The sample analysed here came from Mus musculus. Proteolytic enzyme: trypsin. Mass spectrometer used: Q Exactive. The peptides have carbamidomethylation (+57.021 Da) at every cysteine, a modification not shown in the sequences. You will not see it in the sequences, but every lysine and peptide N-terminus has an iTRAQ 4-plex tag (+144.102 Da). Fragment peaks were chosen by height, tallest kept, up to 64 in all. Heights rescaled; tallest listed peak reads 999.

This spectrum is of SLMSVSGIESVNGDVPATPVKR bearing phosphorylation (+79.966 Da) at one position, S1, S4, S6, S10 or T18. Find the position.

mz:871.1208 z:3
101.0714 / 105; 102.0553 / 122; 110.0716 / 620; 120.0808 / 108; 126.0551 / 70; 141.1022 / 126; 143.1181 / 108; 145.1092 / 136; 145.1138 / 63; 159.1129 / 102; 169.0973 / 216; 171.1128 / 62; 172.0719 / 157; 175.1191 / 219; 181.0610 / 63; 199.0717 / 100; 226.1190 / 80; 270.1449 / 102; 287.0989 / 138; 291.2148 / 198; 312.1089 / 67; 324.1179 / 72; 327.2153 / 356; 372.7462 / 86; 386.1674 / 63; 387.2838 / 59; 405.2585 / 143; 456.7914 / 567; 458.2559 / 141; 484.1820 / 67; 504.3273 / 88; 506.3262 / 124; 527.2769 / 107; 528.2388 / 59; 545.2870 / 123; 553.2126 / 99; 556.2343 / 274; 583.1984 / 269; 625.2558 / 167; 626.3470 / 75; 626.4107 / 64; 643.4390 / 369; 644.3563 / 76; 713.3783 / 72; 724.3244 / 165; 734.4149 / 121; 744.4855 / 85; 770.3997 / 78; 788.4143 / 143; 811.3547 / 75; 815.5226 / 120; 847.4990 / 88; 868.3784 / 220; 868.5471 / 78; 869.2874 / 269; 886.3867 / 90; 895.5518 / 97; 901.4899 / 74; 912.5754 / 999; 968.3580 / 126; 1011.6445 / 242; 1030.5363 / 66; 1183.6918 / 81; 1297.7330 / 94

Site: S1. Peptide: S(+79.97)LMSVSGIESVNGDVPATPVKR. When tested against b1 at 312.1089 and b3 at 556.2343, the placement at S1 holds and the placement at S4 does not. Evidence: b1 at 312.1089 and b3 at 556.2343. Fits S1. Does not fit S6. Putting the modification on S1 matches b1 at 312.1089, b3 at 556.2343 and b7 at 886.3867; putting it on S10 does not.

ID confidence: confident
Labelled peaks: 175.1191 [y1], 643.4390 [y4], 744.4855 [y5], 372.7462 [y5++], 815.5226 [y6], 912.5754 [y7], 456.7914 [y7++], 1011.6445 [y8], 506.3262 [y8++], 1183.6918 [y10], 1297.7330 [y11], 312.1089 [b1], 556.2343 [b3], 886.3867 [b7], 626.4107 [y4-NH3], 895.5518 [y7-NH3], 327.2153 [b2-H3PO4], 458.2559 [b3-H3PO4], 545.2870 [b4-H3PO4], 625.2558 [b4-H2O], 644.3563 [b5-H3PO4], 724.3244 [b5-H2O], 811.3547 [b6-H2O], 788.4143 [b7-H3PO4], 868.3784 [b7-H2O], 901.4899 [b8-H3PO4], 1030.5363 [b9-H3PO4], 528.2388 [a3], 141.1022 [int(PA-CO)], 143.1181 [int(GI-CO)], 169.0973 [int(PA)], 171.1128 [int(GI)], 172.0719 [int(NG)], 270.1449 [int(PAT)], 287.0989 [int(NGD)], 386.1674 [int(VNGD)], 102.0553 [immonium E], 145.1092 [intact tag]